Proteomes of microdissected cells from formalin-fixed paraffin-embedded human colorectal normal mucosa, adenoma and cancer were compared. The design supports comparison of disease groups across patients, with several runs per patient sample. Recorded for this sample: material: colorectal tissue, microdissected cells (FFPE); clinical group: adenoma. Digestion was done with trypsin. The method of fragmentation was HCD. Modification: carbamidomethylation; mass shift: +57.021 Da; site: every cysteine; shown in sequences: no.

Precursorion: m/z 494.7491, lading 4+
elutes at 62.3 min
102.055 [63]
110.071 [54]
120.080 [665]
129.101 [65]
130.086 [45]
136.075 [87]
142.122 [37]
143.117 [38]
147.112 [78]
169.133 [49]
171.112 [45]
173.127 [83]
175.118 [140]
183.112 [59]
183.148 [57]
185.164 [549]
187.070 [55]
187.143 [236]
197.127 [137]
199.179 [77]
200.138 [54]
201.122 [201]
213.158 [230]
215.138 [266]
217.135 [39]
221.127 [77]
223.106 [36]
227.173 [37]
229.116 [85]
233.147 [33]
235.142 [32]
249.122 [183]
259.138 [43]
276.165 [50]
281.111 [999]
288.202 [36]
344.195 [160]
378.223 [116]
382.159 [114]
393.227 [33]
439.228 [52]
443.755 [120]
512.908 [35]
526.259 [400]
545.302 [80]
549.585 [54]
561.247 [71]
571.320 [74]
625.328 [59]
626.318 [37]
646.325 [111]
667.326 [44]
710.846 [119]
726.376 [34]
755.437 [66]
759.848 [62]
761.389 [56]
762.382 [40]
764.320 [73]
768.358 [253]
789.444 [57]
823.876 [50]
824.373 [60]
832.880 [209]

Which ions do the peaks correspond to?
y1: 175.118
y2: 276.165
y3: 439.228
y4: 526.259
y5: 625.328
y6: 726.376
y11++: 646.325
y12++: 710.846
y13++: 768.358
y14++: 832.880
b2: 213.158
y2-NH3: 259.138
y13-NH3++: 759.848
y14-H2O++: 823.876
y14-NH3++: 824.373
b6-H2O: 667.326
a2: 185.164
immonium E: 102.055
immonium H: 110.071
immonium Y: 136.075

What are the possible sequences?
VLVEN[+0.9840]EHRGSQTVSYTR (firm, 98%)

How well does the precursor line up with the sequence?
Error -4.4 ppm vs. calculated m/z 494.7513.

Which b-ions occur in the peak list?
b2.